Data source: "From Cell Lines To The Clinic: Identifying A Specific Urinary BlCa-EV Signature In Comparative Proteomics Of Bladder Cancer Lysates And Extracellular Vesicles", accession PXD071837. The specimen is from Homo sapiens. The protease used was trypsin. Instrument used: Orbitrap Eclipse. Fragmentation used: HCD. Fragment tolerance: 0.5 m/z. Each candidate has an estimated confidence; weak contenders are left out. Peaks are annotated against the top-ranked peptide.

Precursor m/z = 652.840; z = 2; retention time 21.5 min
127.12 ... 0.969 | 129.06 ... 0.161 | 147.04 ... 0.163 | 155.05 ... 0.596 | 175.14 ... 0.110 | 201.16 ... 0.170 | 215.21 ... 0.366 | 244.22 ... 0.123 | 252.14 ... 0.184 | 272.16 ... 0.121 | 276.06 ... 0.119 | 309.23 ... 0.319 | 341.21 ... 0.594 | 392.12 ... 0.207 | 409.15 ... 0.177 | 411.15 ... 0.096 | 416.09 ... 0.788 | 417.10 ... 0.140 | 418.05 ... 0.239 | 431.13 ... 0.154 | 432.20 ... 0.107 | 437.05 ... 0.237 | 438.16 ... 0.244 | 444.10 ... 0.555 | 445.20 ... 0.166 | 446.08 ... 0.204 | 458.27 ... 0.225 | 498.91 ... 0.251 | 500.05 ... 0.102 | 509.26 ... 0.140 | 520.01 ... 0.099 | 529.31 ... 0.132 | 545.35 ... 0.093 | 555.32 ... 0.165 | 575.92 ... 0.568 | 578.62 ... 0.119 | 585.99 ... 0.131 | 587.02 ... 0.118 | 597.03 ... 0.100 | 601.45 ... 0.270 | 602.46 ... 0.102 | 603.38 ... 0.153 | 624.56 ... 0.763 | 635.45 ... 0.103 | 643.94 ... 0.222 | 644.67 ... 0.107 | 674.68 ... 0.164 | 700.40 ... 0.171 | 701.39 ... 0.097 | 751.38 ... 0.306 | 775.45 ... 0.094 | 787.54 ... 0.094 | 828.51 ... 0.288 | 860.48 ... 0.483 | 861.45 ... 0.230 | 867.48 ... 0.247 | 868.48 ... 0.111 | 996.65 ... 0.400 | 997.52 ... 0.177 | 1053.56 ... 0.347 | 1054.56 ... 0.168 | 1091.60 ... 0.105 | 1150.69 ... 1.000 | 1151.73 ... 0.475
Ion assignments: a2 127.12, b2 155.05, y1 175.14, b3 252.14, b4 309.23, y4 458.27, y11++ 498.91, y5 529.31, y13++ 575.92, y14++ 624.56, p-H2O++ 643.94, y7 700.40, y9 828.51, y11 996.65, y11 isotope 997.52, y12 1053.56, y12 isotope 1054.56, y13 1150.69, y13 isotope 1151.73
Peptide: GPPGPAGANGAP(ox)GLR (favoured)
Precursor neutral mass: 1303.665 Da